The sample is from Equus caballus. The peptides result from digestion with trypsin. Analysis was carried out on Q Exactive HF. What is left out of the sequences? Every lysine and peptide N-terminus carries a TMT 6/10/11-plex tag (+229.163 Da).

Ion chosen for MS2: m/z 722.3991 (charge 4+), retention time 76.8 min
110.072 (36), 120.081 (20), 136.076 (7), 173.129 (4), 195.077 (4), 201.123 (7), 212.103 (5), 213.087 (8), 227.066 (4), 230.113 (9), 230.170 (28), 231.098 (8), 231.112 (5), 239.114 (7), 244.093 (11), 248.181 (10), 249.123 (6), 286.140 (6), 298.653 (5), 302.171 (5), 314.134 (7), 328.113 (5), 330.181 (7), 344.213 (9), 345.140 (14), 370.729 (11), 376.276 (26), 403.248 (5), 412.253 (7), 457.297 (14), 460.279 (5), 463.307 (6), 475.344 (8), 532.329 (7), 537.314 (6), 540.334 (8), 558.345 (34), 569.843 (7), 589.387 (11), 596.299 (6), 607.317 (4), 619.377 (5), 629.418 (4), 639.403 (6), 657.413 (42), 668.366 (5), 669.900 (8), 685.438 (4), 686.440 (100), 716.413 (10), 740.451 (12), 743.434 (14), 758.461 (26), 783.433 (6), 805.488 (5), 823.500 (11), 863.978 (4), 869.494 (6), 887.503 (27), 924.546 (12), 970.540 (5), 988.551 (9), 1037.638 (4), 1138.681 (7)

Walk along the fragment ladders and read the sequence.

The precursor, m/z 722.3991 with charge state 4+, has neutral mass 2885.567 Da.

y ladder, starting at 19.018 for water plus a proton, read from the C-terminus:
y1 376.276: +357.258 = K(+229.16)
y2 475.344: +99.068 = V
y3 589.387: +114.043 = N
y4 686.440: +97.053 = P
y5 823.500: +137.060 = H
y6 924.546: +101.046 = T
y7 1037.638: +113.092 = L/I
y8 1138.681: +101.043 = T
Subtract the last y ion from the whole peptide (MH+): 1747.89 = an unassigned stretch

b ladder (N-terminus first), start = proton (1.007):
b1 344.213: +343.206 = N with the terminal +229.16
b2 457.297: +113.084 = L/I
b3 558.345: +101.048 = T
b4 657.413: +99.068 = V
b5 758.461: +101.048 = T
b6 887.503: +129.042 = E
b7 988.551: +101.048 = T

Joining the ladders at b 988.551 and y 1138.681: 760.35 = an unassigned stretch

Partial sequence: NLTVTET{760.35}TLTHPNVK. Each L may be isoleucine.

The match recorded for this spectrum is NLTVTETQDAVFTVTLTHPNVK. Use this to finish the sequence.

760.35 = QDAVFTV (calculated 760.376)
Whole peptide: calculated 2885.590 Da, measured 2885.567.

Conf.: confident, 99%
Annotated peaks:
686.44	y4
657.41	b4
110.07	immonium H
558.35	b3
230.17	whole tag
887.50	b6
758.46	b5
376.28	y1
120.08	immonium F
345.14	internal TQD
457.30	b2
743.43	y11++
924.55	y6
740.45	b5-H2O
244.09	internal QD
823.50	y5
589.39	y3
344.21	b1
230.11	internal TQ
988.55	b7
231.10	internal TE
475.34	y2
213.09	internal TE-H2O
669.90	y10++
540.33	b3-H2O
239.11	internal TH
569.84	y8++
1138.68	y8
412.25	y5++
201.12	internal TV
639.40	b4-H2O
249.12	internal FT
869.49	b6-H2O
286.14	internal DAV
212.10	internal PN
619.38	y9++
231.11	internal FT-H2O
970.54	b7-H2O
302.17	internal TVT
629.42	a4
1037.64	y7
173.13	internal TV-CO